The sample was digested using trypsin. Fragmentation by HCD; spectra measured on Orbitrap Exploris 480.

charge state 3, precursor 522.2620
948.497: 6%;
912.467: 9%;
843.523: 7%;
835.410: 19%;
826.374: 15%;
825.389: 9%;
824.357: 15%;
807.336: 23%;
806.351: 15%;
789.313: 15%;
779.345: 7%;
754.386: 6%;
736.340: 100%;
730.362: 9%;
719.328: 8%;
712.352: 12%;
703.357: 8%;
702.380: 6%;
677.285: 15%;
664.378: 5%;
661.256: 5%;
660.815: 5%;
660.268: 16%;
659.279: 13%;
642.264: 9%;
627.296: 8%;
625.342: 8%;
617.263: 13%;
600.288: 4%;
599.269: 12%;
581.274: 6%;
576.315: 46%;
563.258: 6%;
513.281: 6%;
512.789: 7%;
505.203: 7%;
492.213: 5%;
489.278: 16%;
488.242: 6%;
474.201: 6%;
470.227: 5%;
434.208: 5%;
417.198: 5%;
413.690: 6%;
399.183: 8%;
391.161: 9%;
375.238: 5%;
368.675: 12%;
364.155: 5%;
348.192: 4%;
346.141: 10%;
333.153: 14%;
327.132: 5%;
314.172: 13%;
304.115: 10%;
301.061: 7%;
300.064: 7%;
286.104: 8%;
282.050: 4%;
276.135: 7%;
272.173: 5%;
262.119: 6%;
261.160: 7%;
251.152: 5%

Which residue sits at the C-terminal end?
R = arginine.

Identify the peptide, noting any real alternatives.
SDTLAELVC(cam)SNSLR (fairly confident, 90%)

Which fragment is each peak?
y3	375.238
y4	489.278
y5	576.315
y6	736.340
y6^2	368.675
y7	835.410
y8	948.497
b3	304.115
b4	417.198
b5	488.242
b7	730.362
y6-NH3	719.328
b3-H2O	286.104
b4-H2O	399.183
b5-H2O	470.227
b6-H2O	599.269
b7-H2O	712.352
int LAE	314.172

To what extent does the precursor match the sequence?
Theoretical m/z 522.2594; mass error +5.0 ppm.

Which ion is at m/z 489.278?
The peak at m/z 489.278 is assigned to y4, which represents the last 4 residues (NSLR), charge 1+.

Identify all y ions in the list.
y3, y4, y5, y6, y7 and y8.